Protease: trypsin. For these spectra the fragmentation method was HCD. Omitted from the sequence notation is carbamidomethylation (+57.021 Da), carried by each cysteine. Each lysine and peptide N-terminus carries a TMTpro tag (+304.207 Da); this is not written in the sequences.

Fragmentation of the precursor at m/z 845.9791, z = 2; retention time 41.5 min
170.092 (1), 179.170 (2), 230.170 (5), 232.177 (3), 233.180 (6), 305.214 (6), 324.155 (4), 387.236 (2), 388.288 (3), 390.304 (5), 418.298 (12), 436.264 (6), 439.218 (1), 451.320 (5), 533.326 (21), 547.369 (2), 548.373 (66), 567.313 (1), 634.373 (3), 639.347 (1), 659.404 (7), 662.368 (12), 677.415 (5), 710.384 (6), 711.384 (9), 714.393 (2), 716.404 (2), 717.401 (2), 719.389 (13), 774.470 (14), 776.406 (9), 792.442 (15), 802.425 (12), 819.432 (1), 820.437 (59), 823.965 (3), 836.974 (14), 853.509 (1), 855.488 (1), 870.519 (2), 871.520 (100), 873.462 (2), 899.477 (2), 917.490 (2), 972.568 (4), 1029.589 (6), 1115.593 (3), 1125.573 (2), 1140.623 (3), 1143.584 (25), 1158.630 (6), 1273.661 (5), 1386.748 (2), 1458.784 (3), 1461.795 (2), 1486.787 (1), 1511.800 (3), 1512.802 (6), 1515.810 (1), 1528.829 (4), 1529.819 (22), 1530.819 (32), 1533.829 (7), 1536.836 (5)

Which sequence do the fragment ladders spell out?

The precursor ion at m/z 845.9791 carries charge 2+, so its neutral mass is 1689.944 Da.

y series read C-terminus first; origin at water plus a proton (19.018):
y1 451.320: +432.302 = K(+304.21)
y2 548.373: +97.053 = P
y3 677.415: +129.042 = E
y4 774.470: +97.055 = P
y5 871.520: +97.050 = P
y6 972.568: +101.048 = T
y7 1029.589: +57.021 = G
y8 1158.630: +129.041 = E
y9 1273.661: +115.031 = D
From the end of the y ladder to the whole peptide (MH+): 417.29 = L/I with the terminal +304.21

Starting from a proton (1.007), the b series reads from the N-terminus:
b1 418.298: +417.291 = L/I with the terminal +304.21
b2 533.326: +115.028 = D
b3 662.368: +129.042 = E
b4 719.389: +57.021 = G
b5 820.437: +101.048 = T
b6 917.490: +97.053 = P
b8 1143.584: +226.094 = possibly E + P (order not shown)
How far from the last b ion to MH+ minus water? 529.36 = possibly K(+304.21) + P (order not shown)

For the matched peptide, LDEGTPPEPK, the calculated mass is 1689.943 Da. The steps do not tell L from I, so the letters chosen there are not shown by the ladders.

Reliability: firm, 99%
Peak identities: cleaved tag (305.214), int PPE (324.155), a1+ (390.304), b1+ (418.298), y5++ (436.264), y1+ (451.320), b2+ (533.326), y2+ (548.373), a3+ (634.373), y3-H2O+ (659.404), b3+ (662.368), y3+ (677.415), b4+ (719.389), y4+ (774.470), a5+ (792.442), b5-H2O+ (802.425), b5+ (820.437), prec-H2O++ (836.974), y5-H2O+ (853.509), y5+ (871.520), b6-H2O+ (899.477), b6+ (917.490), y6+ (972.568), y7+ (1029.589), a8+ (1115.593), b8-H2O+ (1125.573), y8-H2O+ (1140.623), b8+ (1143.584), y8+ (1158.630), y9+ (1273.661)